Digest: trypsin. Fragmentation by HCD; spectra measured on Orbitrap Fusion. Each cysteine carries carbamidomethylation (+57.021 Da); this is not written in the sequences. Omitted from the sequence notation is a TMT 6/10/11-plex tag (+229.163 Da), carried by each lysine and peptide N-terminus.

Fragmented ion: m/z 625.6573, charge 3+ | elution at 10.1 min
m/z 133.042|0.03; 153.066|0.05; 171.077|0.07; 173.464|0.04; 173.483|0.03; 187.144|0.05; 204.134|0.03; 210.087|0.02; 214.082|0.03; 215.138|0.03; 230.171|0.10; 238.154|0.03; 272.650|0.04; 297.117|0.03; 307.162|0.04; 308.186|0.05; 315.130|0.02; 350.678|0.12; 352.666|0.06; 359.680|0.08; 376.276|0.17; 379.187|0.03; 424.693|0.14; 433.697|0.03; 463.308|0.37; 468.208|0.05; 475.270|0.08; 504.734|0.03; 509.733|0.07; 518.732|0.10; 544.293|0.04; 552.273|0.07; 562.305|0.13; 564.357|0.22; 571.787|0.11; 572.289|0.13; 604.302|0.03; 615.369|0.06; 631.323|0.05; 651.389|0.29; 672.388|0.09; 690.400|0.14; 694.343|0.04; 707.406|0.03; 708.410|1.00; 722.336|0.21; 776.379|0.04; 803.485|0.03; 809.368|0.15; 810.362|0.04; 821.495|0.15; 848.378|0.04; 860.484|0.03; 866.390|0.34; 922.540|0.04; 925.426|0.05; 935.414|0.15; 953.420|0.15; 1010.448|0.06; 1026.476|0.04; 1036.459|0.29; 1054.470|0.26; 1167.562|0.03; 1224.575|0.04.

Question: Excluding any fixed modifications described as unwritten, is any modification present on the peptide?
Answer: No reportable modification.

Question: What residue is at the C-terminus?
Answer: That is lysine (K).

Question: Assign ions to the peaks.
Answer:
- y1 +K, 376.276
- y2 +S, 463.308
- y3 +T, 564.357
- y4 +S, 651.389
- y5 +G, 708.410
- y6 +L, 821.495
- y7 +T, 922.540
- b3 +SGT, 475.270
- b4 +S, 562.305
- b5 +C, 722.336
- b6 +S, 809.368
- b7 +G, 866.390
- b8 +S, 953.420
- b9 +T, 1054.470
- b10 +L, 1167.562
- b11 +G, 1224.575
- y5-H2O, 690.400
- y6-H2O, 803.485
- b4-H2O, 544.293
- b7-H2O, 848.378
- b8-H2O, 935.414
- b9-H2O, 1036.459
- a5, 694.343
- a8, 925.426
- a9, 1026.476
- int. TL-CO, 187.144
- int. TL, 215.138
- imm. C(cam), 133.042
- whole tag, 230.171

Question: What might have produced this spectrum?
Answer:
1. SGTSCSGSTLGSTSK 99%

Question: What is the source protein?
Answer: Fungal lipase-type domain-containing protein (CHLRE_09g399400v5, A0A2K3DCY5), residues 356 to 370.

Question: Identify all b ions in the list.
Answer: b3, b4, b5, b6, b7, b8, b9, b10 and b11.

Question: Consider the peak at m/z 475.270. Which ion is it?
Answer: m/z 475.270 = b3; the first 3 residues (SGT), charge 1+.